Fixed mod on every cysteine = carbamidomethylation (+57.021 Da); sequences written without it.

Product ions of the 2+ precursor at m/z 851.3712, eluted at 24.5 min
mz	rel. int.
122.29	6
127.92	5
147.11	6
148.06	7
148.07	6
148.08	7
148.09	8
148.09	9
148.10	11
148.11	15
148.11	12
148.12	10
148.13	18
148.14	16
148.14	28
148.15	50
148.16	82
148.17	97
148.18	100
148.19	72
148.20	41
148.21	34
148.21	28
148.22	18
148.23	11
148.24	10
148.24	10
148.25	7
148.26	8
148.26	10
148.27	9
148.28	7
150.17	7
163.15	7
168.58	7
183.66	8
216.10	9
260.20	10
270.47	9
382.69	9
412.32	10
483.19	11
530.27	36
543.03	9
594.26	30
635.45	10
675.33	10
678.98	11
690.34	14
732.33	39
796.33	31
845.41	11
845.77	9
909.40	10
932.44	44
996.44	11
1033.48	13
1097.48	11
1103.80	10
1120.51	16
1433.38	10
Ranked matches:
* SGATSNSTSISDGM[Oxidation]SQR: strong
PTMs: oxidation on M14
Molecular formula: C63H108N22O31S
Bond coverage: 6 of 16
Neutral mass: 1700.728 Da
Order not fixed by the main ion series: S1-A3, T4-S7, S11-D12, G13-R17
Fragment ions: 216.10 (b3), 530.27 (y5-CH4SO), 594.26 (y5), 732.33 (y7-CH4SO), 796.33 (y7), 845.41 (y8-CH4SO), 909.40 (y8), 932.44 (y9-CH4SO), 996.44 (y9), 1033.48 (y10-CH4SO), 1097.48 (y10), 1120.51 (y11-CH4SO)

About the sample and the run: The digest was prepared with trypsin. MS instrument: Orbitrap Fusion.